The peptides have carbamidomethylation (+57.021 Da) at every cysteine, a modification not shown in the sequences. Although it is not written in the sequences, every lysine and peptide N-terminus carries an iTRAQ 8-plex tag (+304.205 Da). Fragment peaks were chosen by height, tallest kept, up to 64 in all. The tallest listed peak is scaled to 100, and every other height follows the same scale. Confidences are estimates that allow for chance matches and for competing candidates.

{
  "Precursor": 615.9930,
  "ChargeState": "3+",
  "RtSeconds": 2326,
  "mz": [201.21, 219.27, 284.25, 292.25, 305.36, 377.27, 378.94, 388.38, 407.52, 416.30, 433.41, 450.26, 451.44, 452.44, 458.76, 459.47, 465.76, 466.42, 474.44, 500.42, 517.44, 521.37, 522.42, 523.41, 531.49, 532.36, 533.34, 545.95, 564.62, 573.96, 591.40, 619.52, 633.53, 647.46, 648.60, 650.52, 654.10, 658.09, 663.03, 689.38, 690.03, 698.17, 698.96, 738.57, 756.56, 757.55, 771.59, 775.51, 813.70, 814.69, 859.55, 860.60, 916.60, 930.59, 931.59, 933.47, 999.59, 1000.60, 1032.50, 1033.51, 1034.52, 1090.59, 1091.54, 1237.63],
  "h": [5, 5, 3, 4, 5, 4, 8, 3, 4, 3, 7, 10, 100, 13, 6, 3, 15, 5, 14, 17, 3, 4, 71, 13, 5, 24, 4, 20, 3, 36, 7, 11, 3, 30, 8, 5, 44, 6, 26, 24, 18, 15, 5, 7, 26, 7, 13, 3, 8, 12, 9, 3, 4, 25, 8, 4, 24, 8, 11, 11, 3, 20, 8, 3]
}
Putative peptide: QVDPDACFSAK
Certainty: 99%
Elemental formula: C66[13C]14H128N20[15N]2O25S
Calculated monoisotopic mass: 1844.9552 Da
Intensity explained: 66%
Protein: Non-selective voltage-gated ion channel VDAC1 (Vdac1, Q9Z2L0)
Cleavage: one end was not made by the enzyme
Order not shown by the fragments: Q1-V2, P4-D5
Identified fragments: y1 451.44; y2 522.42; y3++ 305.36; y4 756.56; y4++ 378.94; y5 916.60; y5++ 458.76; y9++ 658.09; b2 532.36; b3 647.46; b5 859.55; b6 930.59; b6++ 465.76; b7 1090.59; b7++ 545.95; b8 1237.63; b9++ 663.03; y4-H2O 738.57; b9-H2O++ 654.10; b10-H2O++ 689.38; b8++ or a3 619.52; y1 M+1 452.44; y2 M+1 523.41; b2 M+1 533.34; b3 M+1 648.60; y4 M+1 757.55; b5 M+1 860.60; b6 M+1 931.59; b7 M+1 1091.54

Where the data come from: Source species: Rattus rattus. Digestion enzyme: trypsin. Spectra were recorded on LTQ Orbitrap Velos using CID fragmentation. Low-resolution MS/MS; allow 0.5 m/z on fragment masses.